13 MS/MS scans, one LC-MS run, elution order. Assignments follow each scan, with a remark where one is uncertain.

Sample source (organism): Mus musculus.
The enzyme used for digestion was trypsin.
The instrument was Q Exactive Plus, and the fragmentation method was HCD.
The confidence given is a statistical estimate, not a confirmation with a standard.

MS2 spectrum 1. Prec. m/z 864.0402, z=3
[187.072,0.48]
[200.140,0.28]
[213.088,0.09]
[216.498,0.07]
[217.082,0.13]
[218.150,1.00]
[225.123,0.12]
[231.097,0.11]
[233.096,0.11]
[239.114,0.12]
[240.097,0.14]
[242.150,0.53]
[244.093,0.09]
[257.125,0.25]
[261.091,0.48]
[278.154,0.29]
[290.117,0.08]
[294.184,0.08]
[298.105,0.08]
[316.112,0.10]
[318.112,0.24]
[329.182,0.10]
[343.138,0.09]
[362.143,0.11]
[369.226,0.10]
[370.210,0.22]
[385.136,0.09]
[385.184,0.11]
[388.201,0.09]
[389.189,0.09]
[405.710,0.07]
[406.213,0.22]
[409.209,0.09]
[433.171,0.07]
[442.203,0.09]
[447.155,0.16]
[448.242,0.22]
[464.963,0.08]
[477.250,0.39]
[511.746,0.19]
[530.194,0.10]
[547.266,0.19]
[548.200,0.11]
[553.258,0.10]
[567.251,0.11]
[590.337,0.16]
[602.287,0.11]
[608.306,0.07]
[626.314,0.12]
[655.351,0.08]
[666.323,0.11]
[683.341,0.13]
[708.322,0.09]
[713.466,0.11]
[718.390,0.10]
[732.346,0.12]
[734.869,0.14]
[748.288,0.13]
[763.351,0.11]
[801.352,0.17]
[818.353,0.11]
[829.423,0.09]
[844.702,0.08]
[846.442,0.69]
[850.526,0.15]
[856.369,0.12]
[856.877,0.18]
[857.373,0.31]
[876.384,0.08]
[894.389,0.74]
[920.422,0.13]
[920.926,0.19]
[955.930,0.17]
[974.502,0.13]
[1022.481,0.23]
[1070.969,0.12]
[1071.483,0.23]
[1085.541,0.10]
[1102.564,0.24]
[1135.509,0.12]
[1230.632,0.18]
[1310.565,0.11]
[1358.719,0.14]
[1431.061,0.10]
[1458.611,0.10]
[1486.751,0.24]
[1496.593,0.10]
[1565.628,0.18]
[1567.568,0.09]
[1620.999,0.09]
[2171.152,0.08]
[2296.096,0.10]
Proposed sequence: GEMETEAKGESESEAKGEMETEAK via the M+3 peak, 0.99
Cleavages seen: 14 of 23
Fragment matches:
m/z 187.072: b2+
m/z 200.140: y2-H2O+
m/z 218.150: y2+
m/z 290.117: a3+
m/z 318.112: b3+
m/z 329.182: y3-H2O+
m/z 447.155: b4+
m/z 448.242: y4+
m/z 511.746: y9++
m/z 530.194: b5-H2O+
m/z 547.266: y10++
m/z 548.200: b5+
m/z 708.322: y6+
m/z 748.288: b7+
m/z 763.351: y14++
m/z 856.369: y16++
m/z 856.877: y16++ isotope
m/z 857.373: p-NH3+++
m/z 876.384: b8+
m/z 894.389: y8+
m/z 920.422: y17++
m/z 920.926: y17++ isotope
m/z 955.930: y18++
m/z 1022.481: y9+
m/z 1070.969: y20++
m/z 1135.509: y21++
m/z 1565.628: b15+

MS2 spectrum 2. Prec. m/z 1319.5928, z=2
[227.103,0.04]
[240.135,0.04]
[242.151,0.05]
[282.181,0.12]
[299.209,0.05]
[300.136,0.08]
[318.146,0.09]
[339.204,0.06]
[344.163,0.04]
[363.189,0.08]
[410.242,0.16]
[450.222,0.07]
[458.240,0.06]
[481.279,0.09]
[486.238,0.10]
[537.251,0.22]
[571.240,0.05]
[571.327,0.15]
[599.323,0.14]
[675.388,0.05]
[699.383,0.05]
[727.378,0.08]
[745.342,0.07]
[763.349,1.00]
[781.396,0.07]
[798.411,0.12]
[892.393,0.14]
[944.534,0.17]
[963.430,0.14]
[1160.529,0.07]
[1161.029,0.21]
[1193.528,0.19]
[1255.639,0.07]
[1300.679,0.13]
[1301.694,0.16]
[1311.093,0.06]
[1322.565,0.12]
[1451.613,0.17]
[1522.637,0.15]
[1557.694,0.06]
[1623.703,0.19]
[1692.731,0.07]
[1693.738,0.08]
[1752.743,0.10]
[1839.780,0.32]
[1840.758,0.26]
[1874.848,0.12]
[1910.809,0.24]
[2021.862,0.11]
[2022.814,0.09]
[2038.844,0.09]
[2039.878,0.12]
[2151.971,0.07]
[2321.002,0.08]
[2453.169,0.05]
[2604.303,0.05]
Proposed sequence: GPYPALQASETAEETEAEPESSSEK via the M+1 peak, 0.99
Cleavages seen: 17 of 24
Fragment matches:
m/z 227.103: internal-EP
m/z 242.151: internal-LQ
m/z 282.181: internal-PAL
m/z 300.136: b3-H2O+
m/z 318.146: b3+
m/z 363.189: y3+
m/z 410.242: internal-PALQ
m/z 450.222: y4+
m/z 458.240: a5+
m/z 481.279: internal-PALQA
m/z 486.238: b5+
m/z 537.251: y5+
m/z 571.327: a6+
m/z 599.323: b6+
m/z 699.383: a7+
m/z 727.378: b7+
m/z 745.342: y7-H2O+
m/z 763.349: y7+
m/z 781.396: b8-NH3+
m/z 798.411: b8+
m/z 892.393: y8+
m/z 963.430: y9+
m/z 1160.529: y22++
m/z 1161.029: y22++ isotope
m/z 1193.528: y11+
m/z 1322.565: y12+
m/z 1451.613: y13+
m/z 1522.637: y14+
m/z 1623.703: y15+
m/z 1752.743: y16+
m/z 1839.780: y17+
m/z 1874.848: b18+
m/z 1910.809: y18+
m/z 2021.862: y19-NH3+
m/z 2038.844: y19+
m/z 2151.971: y20+

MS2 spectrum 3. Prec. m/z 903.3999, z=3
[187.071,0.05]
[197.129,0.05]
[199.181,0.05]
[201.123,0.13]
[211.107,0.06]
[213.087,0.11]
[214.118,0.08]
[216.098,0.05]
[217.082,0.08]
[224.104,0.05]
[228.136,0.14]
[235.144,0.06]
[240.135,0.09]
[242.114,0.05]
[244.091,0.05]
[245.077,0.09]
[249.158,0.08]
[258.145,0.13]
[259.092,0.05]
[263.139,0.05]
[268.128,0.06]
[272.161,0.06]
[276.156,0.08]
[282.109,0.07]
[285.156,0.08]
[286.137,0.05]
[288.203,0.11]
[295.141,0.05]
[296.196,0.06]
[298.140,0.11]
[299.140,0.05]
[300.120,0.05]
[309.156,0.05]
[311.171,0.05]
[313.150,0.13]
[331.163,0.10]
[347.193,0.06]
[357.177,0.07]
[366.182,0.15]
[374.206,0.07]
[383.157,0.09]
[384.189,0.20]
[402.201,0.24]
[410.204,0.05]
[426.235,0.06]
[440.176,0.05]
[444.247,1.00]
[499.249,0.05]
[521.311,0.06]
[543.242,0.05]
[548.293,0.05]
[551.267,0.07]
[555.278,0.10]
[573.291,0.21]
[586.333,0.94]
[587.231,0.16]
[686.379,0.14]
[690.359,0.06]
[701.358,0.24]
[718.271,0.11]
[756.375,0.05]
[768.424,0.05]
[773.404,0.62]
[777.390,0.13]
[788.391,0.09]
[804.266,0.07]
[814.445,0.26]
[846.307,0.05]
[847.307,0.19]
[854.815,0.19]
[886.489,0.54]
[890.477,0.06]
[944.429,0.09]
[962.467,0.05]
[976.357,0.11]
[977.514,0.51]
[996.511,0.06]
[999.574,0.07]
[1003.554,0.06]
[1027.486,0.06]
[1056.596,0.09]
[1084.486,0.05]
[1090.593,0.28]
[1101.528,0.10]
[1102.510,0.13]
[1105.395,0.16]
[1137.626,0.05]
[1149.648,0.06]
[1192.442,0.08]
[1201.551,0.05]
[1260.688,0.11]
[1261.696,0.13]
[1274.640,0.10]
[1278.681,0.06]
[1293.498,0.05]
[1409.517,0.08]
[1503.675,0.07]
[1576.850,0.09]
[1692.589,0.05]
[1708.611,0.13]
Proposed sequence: DPSTGEMEEESTDENGLLSLEPAEK via the M+1 peak, 0.95; or DPSTGEMEEESTDEN[Deamidated]GLLSLEPAEK, 0.05
The extra dalton could be deamidation or an isotope peak.
Cleavages seen: 17 of 24
Fragment matches (best match):
m/z 213.087: b2+
m/z 258.145: y2-H2O+
m/z 276.156: y2+
m/z 282.109: b3-H2O+
m/z 285.156: internal-NGL
m/z 298.140: internal-EPA
m/z 300.120: b3+
m/z 347.193: y3+
m/z 383.157: b4-H2O+
m/z 426.235: y4-H2O+
m/z 440.176: b5-H2O+
m/z 444.247: y4+
m/z 555.278: y5-H2O+
m/z 573.291: y5+
m/z 587.231: b6+
m/z 686.379: y6+
m/z 718.271: b7+
m/z 756.375: y7-NH3+
m/z 773.404: y7+
m/z 847.307: b8+
m/z 886.489: y8+
m/z 976.357: b9+
m/z 999.574: y9+
m/z 1056.596: y10+
m/z 1105.395: b10+
m/z 1192.442: b11+
m/z 1708.611: b16+

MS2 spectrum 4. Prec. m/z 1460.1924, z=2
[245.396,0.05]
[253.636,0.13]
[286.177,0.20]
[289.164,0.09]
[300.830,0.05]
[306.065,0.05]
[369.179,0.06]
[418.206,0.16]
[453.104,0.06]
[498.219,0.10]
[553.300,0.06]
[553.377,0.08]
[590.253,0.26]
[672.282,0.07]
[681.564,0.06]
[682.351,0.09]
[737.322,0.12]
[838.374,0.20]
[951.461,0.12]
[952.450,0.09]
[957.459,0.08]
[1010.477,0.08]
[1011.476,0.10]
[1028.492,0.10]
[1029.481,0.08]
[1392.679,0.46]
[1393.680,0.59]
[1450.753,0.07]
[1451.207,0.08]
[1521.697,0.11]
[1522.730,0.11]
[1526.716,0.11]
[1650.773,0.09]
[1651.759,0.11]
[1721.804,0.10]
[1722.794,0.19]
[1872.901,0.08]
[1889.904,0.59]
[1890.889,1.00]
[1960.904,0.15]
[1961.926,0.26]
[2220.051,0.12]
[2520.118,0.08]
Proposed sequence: TALLGNEEEAPAAEEPGTSVLTFGDENR via the M+2 peak, 0.85; or TALLGN[Deamidated]EEEAPAAEEPGTSVLTFGDENR via the M+1 peak, 0.05
The extra dalton could be deamidation or an isotope peak.
Cleavages seen: 13 of 27
Fragment matches (best match):
m/z 286.177: b3+
m/z 289.164: y2+
m/z 369.179: internal-EAPA
m/z 418.206: y3+
m/z 498.219: internal-PAAEE
m/z 553.300: b6-NH3+
m/z 590.253: y5+
m/z 682.351: b7-NH3+
m/z 737.322: y6+
m/z 838.374: y7+
m/z 951.461: y8+
m/z 957.459: b9+
m/z 1010.477: b10-H2O+
m/z 1011.476: b10-NH3+
m/z 1028.492: b10+
m/z 1392.679: y13+
m/z 1393.680: y13+ isotope
m/z 1521.697: y14+
m/z 1650.773: y15+
m/z 1721.804: y16+
m/z 1722.794: y16+ isotope
m/z 1889.904: y18+
m/z 1960.904: y19+

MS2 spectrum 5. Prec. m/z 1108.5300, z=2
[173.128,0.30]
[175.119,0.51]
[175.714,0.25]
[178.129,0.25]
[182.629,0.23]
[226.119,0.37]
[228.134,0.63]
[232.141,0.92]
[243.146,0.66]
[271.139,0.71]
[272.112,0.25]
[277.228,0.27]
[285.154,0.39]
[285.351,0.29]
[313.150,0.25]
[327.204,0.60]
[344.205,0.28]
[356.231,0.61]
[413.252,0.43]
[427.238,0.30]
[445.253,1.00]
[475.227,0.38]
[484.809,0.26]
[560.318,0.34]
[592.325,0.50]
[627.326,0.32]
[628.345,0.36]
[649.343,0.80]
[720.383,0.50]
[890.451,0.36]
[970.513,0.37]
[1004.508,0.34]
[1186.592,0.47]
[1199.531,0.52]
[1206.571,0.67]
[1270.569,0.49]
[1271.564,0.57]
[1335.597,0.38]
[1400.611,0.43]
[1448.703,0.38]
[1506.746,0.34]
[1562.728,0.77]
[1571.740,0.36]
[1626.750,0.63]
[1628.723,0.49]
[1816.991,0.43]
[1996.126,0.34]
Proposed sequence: IGGGVGFGGLEAMNSM[Oxidation]AGFGGVGR via the M+2 peak, 0.50; or IGGGVGFGGLEAM[Oxidation]NSMAGFGGVGR via the M+2 peak, 0.40
Too few site-determining ions to place the modification firmly.
Fragment matches (best match):
m/z 175.119: y1+
m/z 228.134: b3+
m/z 232.141: y2+
m/z 271.139: internal-GGGV
m/z 285.154: b4+
m/z 445.253: y5+
m/z 592.325: y6+
m/z 627.326: b8-H2O+
m/z 649.343: y7+
m/z 720.383: y8+
m/z 890.451: y10-CH4SO+
m/z 1199.531: y12+
m/z 1206.571: y13-CH4SO+
m/z 1270.569: y13+
m/z 1271.564: y13+ isotope
m/z 1448.703: y15-CH4SO+
m/z 1626.750: y17+

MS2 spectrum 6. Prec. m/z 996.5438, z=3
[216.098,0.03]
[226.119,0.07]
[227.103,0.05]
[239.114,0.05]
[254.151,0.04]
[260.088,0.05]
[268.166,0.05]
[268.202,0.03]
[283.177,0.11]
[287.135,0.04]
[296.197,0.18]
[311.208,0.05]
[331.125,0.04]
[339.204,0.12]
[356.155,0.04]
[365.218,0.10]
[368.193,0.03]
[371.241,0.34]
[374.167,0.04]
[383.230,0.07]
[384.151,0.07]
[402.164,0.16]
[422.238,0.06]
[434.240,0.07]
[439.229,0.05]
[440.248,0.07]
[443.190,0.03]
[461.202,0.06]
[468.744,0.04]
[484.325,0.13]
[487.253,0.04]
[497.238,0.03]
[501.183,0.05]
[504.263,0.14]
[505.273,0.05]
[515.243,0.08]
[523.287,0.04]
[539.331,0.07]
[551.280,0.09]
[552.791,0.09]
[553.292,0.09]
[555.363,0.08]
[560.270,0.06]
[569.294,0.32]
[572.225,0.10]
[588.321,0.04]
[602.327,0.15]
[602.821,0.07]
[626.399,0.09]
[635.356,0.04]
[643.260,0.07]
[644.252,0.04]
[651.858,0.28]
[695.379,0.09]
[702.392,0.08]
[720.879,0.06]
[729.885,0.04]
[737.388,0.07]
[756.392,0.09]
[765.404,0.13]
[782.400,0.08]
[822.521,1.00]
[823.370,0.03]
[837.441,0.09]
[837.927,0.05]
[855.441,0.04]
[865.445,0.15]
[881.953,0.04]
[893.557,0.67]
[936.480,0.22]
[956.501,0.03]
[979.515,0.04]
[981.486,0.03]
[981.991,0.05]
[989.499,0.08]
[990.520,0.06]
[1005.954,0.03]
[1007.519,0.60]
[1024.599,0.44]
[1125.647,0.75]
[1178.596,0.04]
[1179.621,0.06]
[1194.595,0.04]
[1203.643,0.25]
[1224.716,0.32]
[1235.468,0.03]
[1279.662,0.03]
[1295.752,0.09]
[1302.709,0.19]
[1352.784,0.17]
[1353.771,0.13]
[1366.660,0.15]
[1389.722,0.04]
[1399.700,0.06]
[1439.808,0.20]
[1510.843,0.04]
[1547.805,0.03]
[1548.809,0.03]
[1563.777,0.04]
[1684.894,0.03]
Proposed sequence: PAGLTEPAGAAAPVVSSASGAVTMAPVAALPVR via the M+1 peak, 0.99
Cleavages seen: 23 of 32
Fragment matches:
m/z 216.098: internal-ASG
m/z 226.119: b3+
m/z 227.103: internal-EP
m/z 268.166: internal-APV
m/z 287.135: internal-ASGA
m/z 296.197: internal-PVV
m/z 311.208: a4+
m/z 339.204: b4+
m/z 368.193: internal-PAGAA
m/z 371.241: y3+
m/z 383.230: internal-PVVS
m/z 422.238: b5-H2O+
m/z 439.229: internal-PAGAAA
m/z 440.248: b5+
m/z 484.325: y4+
m/z 551.280: b6-H2O+
m/z 555.363: y5+
m/z 569.294: b6+
m/z 626.399: y6+
m/z 737.388: b8+
m/z 822.521: y8+
m/z 865.445: b10+
m/z 893.557: y9+
m/z 936.480: b11+
m/z 989.499: b12-H2O+
m/z 1007.519: b12+
m/z 1024.599: y10+
m/z 1125.647: y11+
m/z 1203.643: b14+
m/z 1224.716: y12+
m/z 1295.752: y13+
m/z 1302.709: b15+
m/z 1352.784: y14+
m/z 1439.808: y15+
m/z 1510.843: y16+
m/z 1547.805: b18+
m/z 1548.809: b18+ isotope

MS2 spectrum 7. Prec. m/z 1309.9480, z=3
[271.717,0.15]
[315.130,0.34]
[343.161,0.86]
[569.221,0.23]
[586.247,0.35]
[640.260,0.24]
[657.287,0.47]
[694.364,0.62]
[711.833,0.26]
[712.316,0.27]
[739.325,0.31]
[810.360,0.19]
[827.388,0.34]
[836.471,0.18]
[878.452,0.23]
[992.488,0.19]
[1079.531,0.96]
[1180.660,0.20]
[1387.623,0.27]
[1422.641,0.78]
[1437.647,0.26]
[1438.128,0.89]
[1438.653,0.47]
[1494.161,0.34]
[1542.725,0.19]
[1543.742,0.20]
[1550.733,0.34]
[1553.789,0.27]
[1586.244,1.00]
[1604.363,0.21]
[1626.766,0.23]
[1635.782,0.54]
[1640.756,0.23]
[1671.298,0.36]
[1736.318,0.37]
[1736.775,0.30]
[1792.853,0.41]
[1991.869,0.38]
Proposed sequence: NDINEAVALLTNERPGLDYGGYEPMDSGGPSPGPGGGPR via the M+1 peak, 0.90
Cleavages seen: 14 of 38
Fragment matches:
m/z 315.130: internal-NEA
m/z 343.161: b3+
m/z 569.221: b5-NH3+
m/z 586.247: b5+
m/z 640.260: b6-NH3+
m/z 657.287: b6+
m/z 694.364: y8+
m/z 711.833: y16++
m/z 739.325: b7-NH3+
m/z 810.360: b8-NH3+
m/z 827.388: b8+
m/z 878.452: y10+
m/z 992.488: y12+
m/z 1079.531: y13+
m/z 1422.641: y16+
m/z 1437.647: y29++
m/z 1494.161: y30++
m/z 1550.733: y31++
m/z 1553.789: b14+
m/z 1586.244: y32++
m/z 1626.766: y33-H2O++
m/z 1635.782: y33++
m/z 1671.298: y34++
m/z 1792.853: y36++
m/z 1991.869: y21+

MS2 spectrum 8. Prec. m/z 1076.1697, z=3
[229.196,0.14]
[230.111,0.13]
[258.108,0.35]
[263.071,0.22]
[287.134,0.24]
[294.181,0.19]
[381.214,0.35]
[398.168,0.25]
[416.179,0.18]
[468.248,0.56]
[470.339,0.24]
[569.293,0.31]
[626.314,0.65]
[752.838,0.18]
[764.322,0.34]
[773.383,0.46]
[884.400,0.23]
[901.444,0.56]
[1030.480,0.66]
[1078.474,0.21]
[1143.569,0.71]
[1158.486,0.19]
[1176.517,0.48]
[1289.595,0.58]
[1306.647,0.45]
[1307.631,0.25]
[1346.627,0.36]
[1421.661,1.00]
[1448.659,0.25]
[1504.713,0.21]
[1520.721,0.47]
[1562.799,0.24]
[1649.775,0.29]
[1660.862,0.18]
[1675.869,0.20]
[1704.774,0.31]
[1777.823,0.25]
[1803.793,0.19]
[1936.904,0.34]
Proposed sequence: EESFRDPSEVLGTGAEVDYLEQFGTSSFK via the M+2 peak, 0.99
Cleavages seen: 19 of 28
Fragment matches:
m/z 258.108: internal-EQ
m/z 287.134: internal-GTGA
m/z 294.181: y2+
m/z 381.214: y3+
m/z 468.248: y4+
m/z 569.293: y5+
m/z 626.314: y6+
m/z 752.838: b14++
m/z 764.322: b6+
m/z 773.383: y7+
m/z 884.400: y8-NH3+
m/z 901.444: y8+
m/z 1030.480: y9+
m/z 1143.569: y10+
m/z 1158.486: b10-H2O+
m/z 1176.517: b10+
m/z 1289.595: b11+
m/z 1306.647: y11+
m/z 1346.627: b12+
m/z 1421.661: y12+
m/z 1504.713: b14+
m/z 1520.721: y13+
m/z 1649.775: y14+
m/z 1704.774: b16+
m/z 1777.823: y16+

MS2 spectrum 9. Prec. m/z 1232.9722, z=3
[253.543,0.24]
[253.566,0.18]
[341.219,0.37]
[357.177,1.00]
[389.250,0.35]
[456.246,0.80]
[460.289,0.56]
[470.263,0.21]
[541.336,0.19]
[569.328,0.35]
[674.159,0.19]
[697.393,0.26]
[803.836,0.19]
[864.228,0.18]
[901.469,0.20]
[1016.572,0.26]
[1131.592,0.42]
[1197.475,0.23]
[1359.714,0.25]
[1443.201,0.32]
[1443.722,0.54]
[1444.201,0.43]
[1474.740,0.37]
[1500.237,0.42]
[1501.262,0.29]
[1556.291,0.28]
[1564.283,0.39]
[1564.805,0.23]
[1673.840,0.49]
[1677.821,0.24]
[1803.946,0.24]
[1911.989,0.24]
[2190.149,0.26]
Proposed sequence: VLQDLQLDQENQQDLLKAQDLDDLENTVATLR via the M+2 peak, 0.40; or VLQDLQLDQEN[Deamidated]QQDLLKAQDLDDLENTVATLR via the M+1 peak, 0.30; or VLQDLQLDQENQ[Deamidated]QDLLKAQDLDDLENTVATLR via the M+1 peak, 0.05; or VLQDLQLDQ[Deamidated]ENQQDLLKAQDLDDLENTVATLR via the M+1 peak, 0.05
The extra dalton could be deamidation or an isotope peak.
Fragment matches (best match):
m/z 341.219: b3+
m/z 357.177: internal-LQD
m/z 389.250: y3+
m/z 456.246: b4+
m/z 460.289: y4+
m/z 470.263: internal-LQDL
m/z 541.336: a5+
m/z 569.328: b5+
m/z 697.393: b6+
m/z 901.469: y16++
m/z 1016.572: y9+
m/z 1131.592: y10+
m/z 1359.714: y12+
m/z 1443.201: y25++
m/z 1474.740: y13+
m/z 1673.840: y15+
m/z 1677.821: y29++

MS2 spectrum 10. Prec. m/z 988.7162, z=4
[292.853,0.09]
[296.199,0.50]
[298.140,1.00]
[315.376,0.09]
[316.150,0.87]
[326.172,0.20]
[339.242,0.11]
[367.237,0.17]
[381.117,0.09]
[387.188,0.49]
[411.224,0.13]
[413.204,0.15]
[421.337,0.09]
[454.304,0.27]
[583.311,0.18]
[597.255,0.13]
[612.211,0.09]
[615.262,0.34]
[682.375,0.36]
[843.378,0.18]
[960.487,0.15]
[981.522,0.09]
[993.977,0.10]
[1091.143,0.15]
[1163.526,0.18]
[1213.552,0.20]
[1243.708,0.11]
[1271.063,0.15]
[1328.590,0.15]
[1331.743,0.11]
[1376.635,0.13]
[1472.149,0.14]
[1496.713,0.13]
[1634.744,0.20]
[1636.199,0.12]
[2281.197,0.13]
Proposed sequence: DTVAPVVPDLSSDIDTSNFDDLEEDKGDEETFPIPK via the M+2 peak, 0.90
Cleavages seen: 8 of 35
Fragment matches:
m/z 296.199: internal-PVV
m/z 298.140: b3-H2O+
m/z 316.150: b3+
m/z 326.172: internal-PDL
m/z 339.242: y3-H2O+
m/z 367.237: internal-VAPV
m/z 387.188: b4+
m/z 411.224: internal-VVPD
m/z 413.204: internal-PDLS
m/z 454.304: y4+
m/z 583.311: b6+
m/z 615.262: internal-PDLSSD
m/z 682.375: b7+
m/z 1213.552: y21++
m/z 1271.063: y22++
m/z 1472.149: y26++
m/z 1634.744: y29++

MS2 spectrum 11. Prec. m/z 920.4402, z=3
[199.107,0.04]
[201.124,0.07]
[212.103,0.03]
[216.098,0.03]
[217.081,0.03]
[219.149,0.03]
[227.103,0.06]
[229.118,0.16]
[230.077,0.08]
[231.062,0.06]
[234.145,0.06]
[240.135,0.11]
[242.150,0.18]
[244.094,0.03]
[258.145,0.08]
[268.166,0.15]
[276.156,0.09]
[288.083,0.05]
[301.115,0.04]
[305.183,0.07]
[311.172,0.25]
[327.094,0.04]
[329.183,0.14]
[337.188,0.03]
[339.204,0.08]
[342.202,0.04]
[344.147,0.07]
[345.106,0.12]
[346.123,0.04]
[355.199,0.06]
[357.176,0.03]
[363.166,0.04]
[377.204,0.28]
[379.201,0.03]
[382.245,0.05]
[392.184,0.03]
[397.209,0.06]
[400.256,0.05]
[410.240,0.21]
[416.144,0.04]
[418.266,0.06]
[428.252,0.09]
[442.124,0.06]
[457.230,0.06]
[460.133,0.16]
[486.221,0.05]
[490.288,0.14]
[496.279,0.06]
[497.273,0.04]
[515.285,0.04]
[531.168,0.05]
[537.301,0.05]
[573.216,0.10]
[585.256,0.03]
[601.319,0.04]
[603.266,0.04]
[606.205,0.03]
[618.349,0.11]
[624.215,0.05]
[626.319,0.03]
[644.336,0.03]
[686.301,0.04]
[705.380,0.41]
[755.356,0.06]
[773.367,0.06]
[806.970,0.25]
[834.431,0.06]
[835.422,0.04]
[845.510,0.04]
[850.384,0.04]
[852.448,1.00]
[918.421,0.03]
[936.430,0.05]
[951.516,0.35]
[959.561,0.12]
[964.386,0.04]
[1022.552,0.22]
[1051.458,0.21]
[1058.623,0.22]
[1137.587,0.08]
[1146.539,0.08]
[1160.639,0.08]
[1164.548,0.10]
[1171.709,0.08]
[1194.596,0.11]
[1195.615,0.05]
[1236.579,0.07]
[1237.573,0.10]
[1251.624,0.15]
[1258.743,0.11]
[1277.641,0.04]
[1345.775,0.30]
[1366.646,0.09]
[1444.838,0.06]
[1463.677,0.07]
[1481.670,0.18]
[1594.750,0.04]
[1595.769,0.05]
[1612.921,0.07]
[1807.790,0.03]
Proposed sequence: AVASVSEEYDLLDDGGDAVFSQLTEK via the M+1 peak, 0.99
Cleavages seen: 22 of 25
Fragment matches:
m/z 201.124: internal-DL-CO
m/z 216.098: internal-SQ
m/z 217.081: internal-SE
m/z 229.118: internal-DL
m/z 230.077: internal-DGG
m/z 231.062: internal-DD
m/z 242.150: b3+
m/z 244.094: internal-GDA
m/z 258.145: y2-H2O+
m/z 276.156: y2+
m/z 288.083: internal-DDG
m/z 301.115: internal-GGDA
m/z 311.172: b4-H2O+
m/z 329.183: b4+
m/z 342.202: internal-DLL
m/z 344.147: internal-LDD
m/z 345.106: internal-DDGG
m/z 346.123: internal-SEE
m/z 363.166: internal-FSQ
m/z 377.204: y3+
m/z 392.184: internal-YDL
m/z 400.256: a5+
m/z 410.240: b5-H2O+
m/z 428.252: b5+
m/z 457.230: internal-DLLD
m/z 490.288: y4+
m/z 497.273: b6-H2O+
m/z 515.285: b6+
m/z 601.319: y5-NH3+
m/z 618.349: y5+
m/z 626.319: y12++
m/z 644.336: b7+
m/z 705.380: y6+
m/z 755.356: b8-H2O+
m/z 773.367: b8+
m/z 834.431: y7-H2O+
m/z 835.422: y7-NH3+
m/z 852.448: y7+
m/z 918.421: b9-H2O+
m/z 936.430: b9+
m/z 951.516: y8+
m/z 1022.552: y9+
m/z 1051.458: b10+
m/z 1137.587: y10+
m/z 1146.539: b11-H2O+
m/z 1164.548: b11+
m/z 1194.596: y11+
m/z 1251.624: y12+
m/z 1277.641: b12+
m/z 1366.646: y13+
m/z 1463.677: y14-H2O+
m/z 1481.670: y14+
m/z 1594.750: y15+
m/z 1807.790: b18+

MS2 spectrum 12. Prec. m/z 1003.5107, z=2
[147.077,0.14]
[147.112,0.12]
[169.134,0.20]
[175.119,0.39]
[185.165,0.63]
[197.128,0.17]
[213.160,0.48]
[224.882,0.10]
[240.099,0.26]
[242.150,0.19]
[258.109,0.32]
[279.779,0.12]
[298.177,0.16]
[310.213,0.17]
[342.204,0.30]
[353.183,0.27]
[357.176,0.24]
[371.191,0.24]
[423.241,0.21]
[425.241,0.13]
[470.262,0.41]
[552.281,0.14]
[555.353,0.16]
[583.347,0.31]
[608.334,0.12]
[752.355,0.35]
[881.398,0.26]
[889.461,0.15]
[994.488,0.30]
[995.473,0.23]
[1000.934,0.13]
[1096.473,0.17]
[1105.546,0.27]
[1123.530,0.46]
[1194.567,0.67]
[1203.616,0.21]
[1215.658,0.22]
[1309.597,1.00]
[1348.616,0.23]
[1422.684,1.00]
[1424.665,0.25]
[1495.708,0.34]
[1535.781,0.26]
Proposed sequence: LVEQLLDAEIEAEEFTR via the M+1 peak, 0.99
Cleavages seen: 13 of 16
Fragment matches:
m/z 175.119: y1+
m/z 185.165: a2+
m/z 213.160: b2+
m/z 240.099: internal-EQ-H2O
m/z 242.150: internal-QL
m/z 258.109: internal-EQ
m/z 342.204: b3+
m/z 353.183: internal-EQL-H2O
m/z 357.176: internal-VEQ
m/z 371.191: internal-EQL
m/z 423.241: y3+
m/z 470.262: b4+
m/z 552.281: y4+
m/z 555.353: a5+
m/z 583.347: b5+
m/z 752.355: y6+
m/z 881.398: y7+
m/z 994.488: y8+
m/z 1123.530: y9+
m/z 1194.567: y10+
m/z 1309.597: y11+
m/z 1422.684: y12+
m/z 1535.781: y13+

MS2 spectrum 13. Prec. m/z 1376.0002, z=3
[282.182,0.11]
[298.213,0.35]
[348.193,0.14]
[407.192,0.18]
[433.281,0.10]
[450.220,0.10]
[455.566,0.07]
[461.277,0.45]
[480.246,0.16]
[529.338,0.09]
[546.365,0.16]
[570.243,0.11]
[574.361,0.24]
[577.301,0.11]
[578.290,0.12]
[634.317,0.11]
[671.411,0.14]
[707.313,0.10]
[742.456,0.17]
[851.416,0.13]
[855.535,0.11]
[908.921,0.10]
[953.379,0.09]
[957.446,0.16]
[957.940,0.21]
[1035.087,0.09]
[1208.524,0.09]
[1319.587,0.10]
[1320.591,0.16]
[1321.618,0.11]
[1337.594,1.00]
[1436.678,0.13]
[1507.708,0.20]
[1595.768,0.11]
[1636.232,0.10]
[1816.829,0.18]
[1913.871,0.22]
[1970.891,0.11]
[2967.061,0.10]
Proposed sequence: ALLYLPIAPEVEDPEENPYGPPPDAVPSSLMDEGASSEK via the M+2 peak, 0.85
Cleavages seen: 14 of 38
Fragment matches:
m/z 282.182: internal-PIA
m/z 298.213: b3+
m/z 407.192: internal-PPPD
m/z 433.281: a4+
m/z 450.220: y4+
m/z 461.277: b4+
m/z 480.246: internal-PPDAV
m/z 546.365: a5+
m/z 570.243: internal-PEVED
m/z 574.361: b5+
m/z 577.301: internal-PPPDAV
m/z 671.411: b6+
m/z 707.313: y7+
m/z 855.535: b8+
m/z 908.921: y18++
m/z 953.379: y9+
m/z 957.446: y19++
m/z 957.940: y19++ isotope
m/z 1319.587: y13-H2O+
m/z 1320.591: y13-H2O+ isotope
m/z 1337.594: y13+
m/z 1436.678: y14+
m/z 1507.708: y15+
m/z 1816.829: y18+
m/z 1913.871: y19+
m/z 1970.891: y20+